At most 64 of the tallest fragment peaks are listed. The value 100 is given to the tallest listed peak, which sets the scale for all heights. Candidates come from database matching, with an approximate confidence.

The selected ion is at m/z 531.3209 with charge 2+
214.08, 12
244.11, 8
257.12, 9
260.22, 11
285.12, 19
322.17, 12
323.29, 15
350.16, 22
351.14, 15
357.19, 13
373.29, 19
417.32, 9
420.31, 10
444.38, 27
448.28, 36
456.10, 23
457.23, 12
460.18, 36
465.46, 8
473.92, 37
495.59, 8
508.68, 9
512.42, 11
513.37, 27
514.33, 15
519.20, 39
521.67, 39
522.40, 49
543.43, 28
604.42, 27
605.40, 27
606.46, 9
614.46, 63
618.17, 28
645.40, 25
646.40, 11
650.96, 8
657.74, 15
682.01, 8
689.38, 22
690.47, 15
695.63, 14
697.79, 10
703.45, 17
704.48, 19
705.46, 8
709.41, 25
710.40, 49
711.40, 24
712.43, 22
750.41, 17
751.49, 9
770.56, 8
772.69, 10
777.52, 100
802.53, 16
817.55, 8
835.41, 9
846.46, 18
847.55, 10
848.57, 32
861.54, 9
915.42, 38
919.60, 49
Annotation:
ion	m/z
b3	214.08
a4	257.12
y2	260.22
b4	285.12
y3	373.29
y4	444.38
b5	448.28
y9++	460.18
b6	519.20
precursor-H2O++	522.40
y5	543.43
y6	614.46
b8	689.38
y7	777.52
b9	802.53
y8	848.57
b10	915.42
y9	919.60
Top hit: AAAAYAVALIK
Reliability: very high, 99%
Modifications: none; Chemical formula: C50H84N12O13; Calculated monoisotopic mass: 1060.6281 Da; Precursor mass error: -0.8 ppm; Cleavages seen: 9 of 10; Neutral mass: 1060.627 Da

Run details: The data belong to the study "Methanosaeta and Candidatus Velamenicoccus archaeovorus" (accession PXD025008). Recorded for this sample: run type: fraction series; organism: Methanosaeta and Candidatus Velamenicoccus archaeovorus (enrichment culture); material: cells; medium: methanogenic medium with limonene as carbon source; fraction: gel slice 10. Protein cleavage by trypsin. Acquisition: CID on LTQ Orbitrap Velos. Fragment tolerance: 0.5 m/z.